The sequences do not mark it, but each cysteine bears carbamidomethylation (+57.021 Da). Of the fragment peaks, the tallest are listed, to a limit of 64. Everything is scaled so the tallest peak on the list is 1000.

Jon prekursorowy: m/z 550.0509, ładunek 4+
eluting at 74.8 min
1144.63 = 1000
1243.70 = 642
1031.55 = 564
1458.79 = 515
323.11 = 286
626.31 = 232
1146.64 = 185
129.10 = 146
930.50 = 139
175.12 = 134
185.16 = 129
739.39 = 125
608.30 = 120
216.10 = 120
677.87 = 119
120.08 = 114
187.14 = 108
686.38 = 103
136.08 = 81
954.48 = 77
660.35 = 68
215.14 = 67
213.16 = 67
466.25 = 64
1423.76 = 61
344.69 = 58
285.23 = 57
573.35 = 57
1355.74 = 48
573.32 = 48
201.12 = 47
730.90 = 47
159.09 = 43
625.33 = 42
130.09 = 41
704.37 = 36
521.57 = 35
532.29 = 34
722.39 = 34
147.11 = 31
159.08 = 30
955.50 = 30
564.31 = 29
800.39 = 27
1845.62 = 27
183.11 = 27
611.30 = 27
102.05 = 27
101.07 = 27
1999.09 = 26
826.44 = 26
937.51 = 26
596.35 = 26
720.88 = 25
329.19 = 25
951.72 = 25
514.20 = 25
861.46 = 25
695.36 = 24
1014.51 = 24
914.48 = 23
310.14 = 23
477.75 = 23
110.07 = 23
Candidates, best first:
* KPPN(deam)STISQVLTIEDELRR [fairly confident, 85%]
Calculated mass: 2196.1750 Da | Precursor error: -0.2 ppm | Share of listed intensity explained: 72% | Cleavages seen: 10 of 18 | Observed mass: 2196.174 Da | Order taken from the database: K1-T6, I13-E14, E16-R18
What each peak is:
1144.63 = 1000 y9
1243.70 = 642 y10
1031.55 = 564 y8
1458.79 = 515 y12
323.11 = 286 ?
626.31 = 232 b6
1146.64 = 185 ?
129.10 = 146 ?
930.50 = 139 y7
175.12 = 134 y1
185.16 = 129 VL-CO internal
739.39 = 125 b7
608.30 = 120 b6-H2O
216.10 = 120 SQ internal
677.87 = 119 y11-NH3++
120.08 = 114 ?
187.14 = 108 TI-CO internal
686.38 = 103 y11++
136.08 = 81 ?
954.48 = 77 b9
660.35 = 68 ?
215.14 = 67 TI internal
213.16 = 67 VL internal
466.25 = 64 ?
1423.76 = 61 ?
344.69 = 58 y5++
285.23 = 57 ?
573.35 = 57 y4
1355.74 = 48 ?
573.32 = 48 ?
201.12 = 47 IS internal
730.90 = 47 ?
159.09 = 43 ?
625.33 = 42 ?
130.09 = 41 ?
704.37 = 36 ?
521.57 = 35 ?
532.29 = 34 ?
722.39 = 34 ?
147.11 = 31 ?
159.08 = 30 ?
955.50 = 30 ?
564.31 = 29 y9-NH3++
800.39 = 27 y6-NH3
1845.62 = 27 ?
183.11 = 27 IS-H2O internal
611.30 = 27 PPN(deam)STI internal
102.05 = 27 imm(E)
101.07 = 27 imm(Q)
1999.09 = 26 ?
826.44 = 26 b8
937.51 = 26 ?
596.35 = 26 ?
720.88 = 25 y12-H2O++
329.19 = 25 ?
951.72 = 25 ?
514.20 = 25 ?
861.46 = 25 ?
695.36 = 24 ?
1014.51 = 24 y8-NH3
914.48 = 23 ?
310.14 = 23 PPN(deam) internal
477.75 = 23 b9++
110.07 = 23 ?

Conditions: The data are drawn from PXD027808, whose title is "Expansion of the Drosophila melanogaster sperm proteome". The sample material stems from Drosophila melanogaster. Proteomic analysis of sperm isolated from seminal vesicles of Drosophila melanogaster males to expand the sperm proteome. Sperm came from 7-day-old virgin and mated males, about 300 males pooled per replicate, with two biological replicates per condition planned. The enzyme used for digestion was trypsin. Mass spectrometer: Q Exactive.